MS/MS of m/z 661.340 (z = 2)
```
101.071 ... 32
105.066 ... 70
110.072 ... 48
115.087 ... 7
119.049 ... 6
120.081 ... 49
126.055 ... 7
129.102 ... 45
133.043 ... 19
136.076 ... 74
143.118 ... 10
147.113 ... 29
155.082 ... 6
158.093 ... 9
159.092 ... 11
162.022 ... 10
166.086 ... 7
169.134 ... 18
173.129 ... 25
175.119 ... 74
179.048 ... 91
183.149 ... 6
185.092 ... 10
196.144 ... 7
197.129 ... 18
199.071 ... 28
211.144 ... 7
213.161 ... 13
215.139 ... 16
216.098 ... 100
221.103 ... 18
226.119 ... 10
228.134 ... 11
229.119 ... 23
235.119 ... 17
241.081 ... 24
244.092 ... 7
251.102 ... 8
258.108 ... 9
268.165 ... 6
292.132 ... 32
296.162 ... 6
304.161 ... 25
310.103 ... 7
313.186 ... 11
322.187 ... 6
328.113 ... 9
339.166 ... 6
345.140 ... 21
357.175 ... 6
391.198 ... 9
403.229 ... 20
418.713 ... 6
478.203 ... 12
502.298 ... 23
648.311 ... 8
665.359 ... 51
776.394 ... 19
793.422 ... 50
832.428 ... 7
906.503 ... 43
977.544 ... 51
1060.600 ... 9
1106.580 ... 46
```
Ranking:
  SQEALQYVVER (prob. 0.99)
Modified residues: none
Calculated mass: 1320.6674 Da
Matched intensity: 50%
Backbone bonds with an ion: 9 of 10
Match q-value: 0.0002
Source protein: Fatty acid synthase subunit beta (FAS1, P07149)
Neutral mass: 1320.665 Da
Termini: one end was not made by the enzyme
What each peak is: {"immonium Q": 101.071, "immonium Y": 136.076, "y1-NH3": 158.093, "y1": 175.119, "b2-NH3": 199.071, "b2": 216.098, "int(VE)": 229.119, "int(QE)": 258.108, "y2": 304.161, "int(ALQ)": 313.186, "b3-NH3": 328.113, "b3": 345.140, "int(QYV)": 391.198, "y3": 403.229, "y4": 502.298, "y5": 665.359, "y6-NH3": 776.394, "y6": 793.422, "y7": 906.503, "y8": 977.544, "y9": 1106.580}

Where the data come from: The sample comes from Saccharomyces cerevisiae. Sample conditions: medium: YPD. The protease here was trypsin. Note that the instrument was Q Exactive HF.